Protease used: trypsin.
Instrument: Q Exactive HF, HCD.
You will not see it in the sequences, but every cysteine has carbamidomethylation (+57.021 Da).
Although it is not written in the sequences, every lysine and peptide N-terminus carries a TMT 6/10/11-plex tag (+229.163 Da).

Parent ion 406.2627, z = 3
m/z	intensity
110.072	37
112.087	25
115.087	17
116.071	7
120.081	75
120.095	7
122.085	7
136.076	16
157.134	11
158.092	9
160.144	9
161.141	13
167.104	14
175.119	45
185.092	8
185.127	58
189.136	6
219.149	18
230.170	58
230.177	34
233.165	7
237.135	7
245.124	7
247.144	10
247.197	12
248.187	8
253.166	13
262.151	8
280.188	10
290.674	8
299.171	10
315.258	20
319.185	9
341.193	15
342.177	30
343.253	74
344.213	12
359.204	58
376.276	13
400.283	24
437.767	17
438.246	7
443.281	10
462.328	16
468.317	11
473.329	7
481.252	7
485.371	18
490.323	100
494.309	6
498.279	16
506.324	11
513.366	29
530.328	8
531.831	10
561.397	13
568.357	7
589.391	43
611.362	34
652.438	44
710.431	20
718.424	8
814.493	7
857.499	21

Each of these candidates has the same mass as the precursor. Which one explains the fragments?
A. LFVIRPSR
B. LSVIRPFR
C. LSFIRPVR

Candidate A. Counting the matched b and y ions gives 7 for A, 3 for B and 3 for C.

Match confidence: 99%
Peak labels: [(112.087, "imm. R-17"), (120.081, "imm. F"), (158.092, "y1-17"), (175.119, "y1"), (185.092, "int. PS"), (219.149, "int. FV-28"), (230.170, "whole tag"), (245.124, "y2-17"), (247.144, "int. FV"), (262.151, "y2"), (315.258, "a1"), (341.193, "y3-18"), (342.177, "y3-17"), (343.253, "b1"), (359.204, "y3"), (437.767, "y7^2"), (462.328, "a2"), (490.323, "b2"), (498.279, "y4-17"), (561.397, "a3"), (589.391, "b3"), (611.362, "y5-17"), (710.431, "y6-17"), (857.499, "y7-17")]